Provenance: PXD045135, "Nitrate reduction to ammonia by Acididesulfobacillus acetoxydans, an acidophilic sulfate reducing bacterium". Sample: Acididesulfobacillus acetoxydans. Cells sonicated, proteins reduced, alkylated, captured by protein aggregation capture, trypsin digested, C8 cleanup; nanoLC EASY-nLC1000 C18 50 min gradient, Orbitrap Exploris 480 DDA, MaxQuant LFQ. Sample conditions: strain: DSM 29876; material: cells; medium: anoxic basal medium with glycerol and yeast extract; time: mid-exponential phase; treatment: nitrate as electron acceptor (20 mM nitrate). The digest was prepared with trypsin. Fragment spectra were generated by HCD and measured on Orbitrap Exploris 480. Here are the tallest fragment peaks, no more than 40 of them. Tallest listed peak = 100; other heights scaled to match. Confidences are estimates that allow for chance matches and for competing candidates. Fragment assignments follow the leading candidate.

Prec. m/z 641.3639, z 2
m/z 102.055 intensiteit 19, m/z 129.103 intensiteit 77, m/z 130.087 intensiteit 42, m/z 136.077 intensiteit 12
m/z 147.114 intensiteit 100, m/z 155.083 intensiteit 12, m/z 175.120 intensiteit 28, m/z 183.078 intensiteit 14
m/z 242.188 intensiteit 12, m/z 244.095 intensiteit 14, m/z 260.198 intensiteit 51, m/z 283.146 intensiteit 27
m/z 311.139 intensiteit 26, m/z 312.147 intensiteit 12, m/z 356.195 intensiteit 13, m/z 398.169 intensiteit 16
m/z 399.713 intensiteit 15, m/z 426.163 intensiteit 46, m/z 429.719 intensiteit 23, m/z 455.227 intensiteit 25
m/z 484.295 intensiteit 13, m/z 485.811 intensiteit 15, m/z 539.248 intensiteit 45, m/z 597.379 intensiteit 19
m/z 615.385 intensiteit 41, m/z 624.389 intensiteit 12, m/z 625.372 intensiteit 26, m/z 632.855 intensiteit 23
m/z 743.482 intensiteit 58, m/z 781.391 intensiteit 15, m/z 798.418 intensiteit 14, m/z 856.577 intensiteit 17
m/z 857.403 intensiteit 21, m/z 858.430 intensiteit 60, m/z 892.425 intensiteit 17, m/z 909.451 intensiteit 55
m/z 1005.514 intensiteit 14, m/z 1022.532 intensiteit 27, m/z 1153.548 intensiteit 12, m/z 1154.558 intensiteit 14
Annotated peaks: {"y1 +K": 147.114, "y2 +I": 260.198, "y5 +NQL": 615.385, "y6 +K": 743.482, "y8²⁺ +NL": 485.811, "b2 +[Gln->pyro-Glu]-QA": 183.078, "b4 +EN": 426.163, "b5 +L": 539.248, "b7 +KN": 781.391, "b8 +Q": 909.451, "b8²⁺": 455.227, "b9 +L": 1022.532, "y1-H2O": 129.103, "y1-NH3": 130.087, "y2-H2O": 242.188, "b8-NH3": 892.425, "b9-NH3": 1005.514, "a2": 155.083, "a4": 398.169, "precursor-NH3²⁺": 632.855, "EN internal": 244.095, "NQL internal": 356.195, "immonium E": 102.055}
Interpretation: [Gln->pyro-Glu]-QAENLKNQLIK
Probability: 99%
PTMs: cyclisation to pyroglutamate on the N-terminus | Formula: C56H96N16O18 | Calculated monoisotopic mass: 1280.7089 Da | Matched intensity: 68% | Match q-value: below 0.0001 | From protein: ATP-dependent RNA helicase CshA (DEACI_0370, A0A8S0Y3W4) | Protein's organism: Acididesulfobacillus acetoxydans